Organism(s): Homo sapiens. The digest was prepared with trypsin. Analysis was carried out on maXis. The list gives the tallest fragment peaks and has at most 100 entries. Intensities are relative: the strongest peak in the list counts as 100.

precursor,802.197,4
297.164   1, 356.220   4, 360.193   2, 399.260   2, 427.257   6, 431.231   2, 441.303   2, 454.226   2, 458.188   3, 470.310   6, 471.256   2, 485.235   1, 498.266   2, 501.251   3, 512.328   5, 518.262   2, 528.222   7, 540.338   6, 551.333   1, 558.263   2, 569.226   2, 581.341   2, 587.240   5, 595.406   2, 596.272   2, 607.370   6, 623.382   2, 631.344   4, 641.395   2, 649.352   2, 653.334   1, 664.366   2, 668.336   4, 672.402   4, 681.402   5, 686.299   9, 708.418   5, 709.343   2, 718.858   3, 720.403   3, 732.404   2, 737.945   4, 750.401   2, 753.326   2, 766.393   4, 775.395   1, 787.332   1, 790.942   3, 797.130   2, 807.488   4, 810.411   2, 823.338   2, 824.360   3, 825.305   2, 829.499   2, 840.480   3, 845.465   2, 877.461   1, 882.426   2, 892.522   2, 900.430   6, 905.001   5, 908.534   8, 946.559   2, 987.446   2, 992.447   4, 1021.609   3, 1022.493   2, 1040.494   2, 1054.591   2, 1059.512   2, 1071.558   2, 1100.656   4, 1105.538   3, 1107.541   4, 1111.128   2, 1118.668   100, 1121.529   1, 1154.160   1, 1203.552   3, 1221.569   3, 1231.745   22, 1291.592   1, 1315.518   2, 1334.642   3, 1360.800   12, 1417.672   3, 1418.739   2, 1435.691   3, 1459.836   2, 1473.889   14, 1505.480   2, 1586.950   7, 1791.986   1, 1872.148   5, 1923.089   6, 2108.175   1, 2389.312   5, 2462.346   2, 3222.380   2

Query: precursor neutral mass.
Neutral mass = 4 × (m/z − 1.00728) = 3204.759 Da.

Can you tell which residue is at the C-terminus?
R, arginine.

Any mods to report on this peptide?
No, there is none to report.

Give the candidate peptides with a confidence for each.
GGVEDEVTLSAYITIALLEIPLTVTHPVVR
Reliability: 99%

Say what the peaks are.
470.310 = y4, 607.370 = y5, 708.418 = y6, 807.488 = y7, 908.534 = y8, 1021.609 = y9, 1118.668 = y10, 1231.745 = y11, 1360.800 = y12, 1473.889 = y13, 1586.950 = y14, 829.499 = y15^2, 1872.148 = y17, 458.188 = b5, 587.240 = b6, 686.299 = b7, 787.332 = b8, 900.430 = b9, 987.446 = b10, 1221.569 = b12, 1334.642 = b13, 1435.691 = b14, 1100.656 = y10-H2O, 551.333 = y10-NH3^2, 569.226 = b6-H2O, 882.426 = b9-H2O, 1040.494 = b11-H2O, 1203.552 = b12-H2O, 1417.672 = b14-H2O, 356.220 = int. LLE, 399.260 = int. ITIA, 427.257 = int. ALLE

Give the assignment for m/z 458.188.
The peak at m/z 458.188 is assigned to b5, which represents the first 5 residues (GGVED), charge 1+.

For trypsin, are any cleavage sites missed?
No missed cleavages.

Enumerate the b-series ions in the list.
b5, b6, b7, b8, b9, b10, b12, b13 and b14.

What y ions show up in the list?
y4, y5, y6, y7, y8, y9, y10, y11, y12, y13, y14, y15 and y17.